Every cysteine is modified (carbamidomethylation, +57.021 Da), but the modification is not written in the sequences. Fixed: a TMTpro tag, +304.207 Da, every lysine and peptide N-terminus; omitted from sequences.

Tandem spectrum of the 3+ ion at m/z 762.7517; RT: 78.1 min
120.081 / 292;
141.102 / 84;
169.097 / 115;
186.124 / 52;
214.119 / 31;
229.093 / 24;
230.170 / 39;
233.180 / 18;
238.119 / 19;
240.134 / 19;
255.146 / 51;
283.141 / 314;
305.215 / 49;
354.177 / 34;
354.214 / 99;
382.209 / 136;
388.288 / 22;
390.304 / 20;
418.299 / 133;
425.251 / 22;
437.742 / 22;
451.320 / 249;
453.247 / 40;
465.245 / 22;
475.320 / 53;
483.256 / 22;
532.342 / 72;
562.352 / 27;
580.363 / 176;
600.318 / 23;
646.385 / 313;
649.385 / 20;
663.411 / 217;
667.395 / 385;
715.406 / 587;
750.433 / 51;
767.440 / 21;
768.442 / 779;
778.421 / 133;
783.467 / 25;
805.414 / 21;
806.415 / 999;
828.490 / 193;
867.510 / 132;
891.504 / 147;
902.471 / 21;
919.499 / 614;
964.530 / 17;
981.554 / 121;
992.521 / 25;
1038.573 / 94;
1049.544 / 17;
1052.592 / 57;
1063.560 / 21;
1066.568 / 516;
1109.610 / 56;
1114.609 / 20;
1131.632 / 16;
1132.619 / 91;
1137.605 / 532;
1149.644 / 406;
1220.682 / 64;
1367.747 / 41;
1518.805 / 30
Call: LGGNCIFAPANVTSEK (confidence 99%)
PTMs: only the fixed ones
Precursor mass error: -0.1 ppm
Source protein: 3-hydroxyacyl-CoA dehydrogenase type-2 (Hsd17b10, O70351)
Location: 54-69
Species: Rattus norvegicus
Measured neutral mass: 2285.233 Da
Stretches of unproven order: none
Fragment annotation: 806.415 (b5); 768.442 (y4); 919.499 (b6); 1137.605 (b8); 1066.568 (b7); 1149.644 (y8); 667.395 (y3); 283.141 (internal-PAN); 646.385 (b4); 120.081 (F immonium); 451.320 (y1); 580.363 (y2); 891.504 (a6); 382.209 (internal-PANV); 418.299 (b1); 778.421 (a5); 867.510 (y5); 981.554 (y6); 169.097 (internal-AP); 1038.573 (a7); 1132.619 (y8-17); 141.102 (internal-AP-28); 532.342 (b3); 1220.682 (y9); 1052.592 (y7); 1109.610 (a8); 475.320 (b2); 186.124 (internal-NV-28); 750.433 (y4-18); 305.215 (cleaved tag); 1367.747 (y10); 354.177 (internal-APAN); 214.119 (internal-NV); 1518.805 (b12); 562.352 (y2-18); 229.093 (internal-GGN); 425.251 (y5-18(2+)); 483.256 (internal-PANVT); 902.471 (b6-17); 649.385 (y3-18); 390.304 (a1); 240.134 (internal-APA); 1049.544 (b7-17); 964.530 (y6-17); 1131.632 (y8-18)

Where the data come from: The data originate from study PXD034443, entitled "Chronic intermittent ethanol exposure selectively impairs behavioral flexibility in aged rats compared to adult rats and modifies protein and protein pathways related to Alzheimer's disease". The sample originates from Rattus norvegicus. Experimental condition: material: hippocampus; time: young adult (8 weeks old at start); tmt mix: ethanol gavage and water gavage rats; fraction: 11. The sample was digested using trypsin. Spectra were acquired on Q Exactive HF.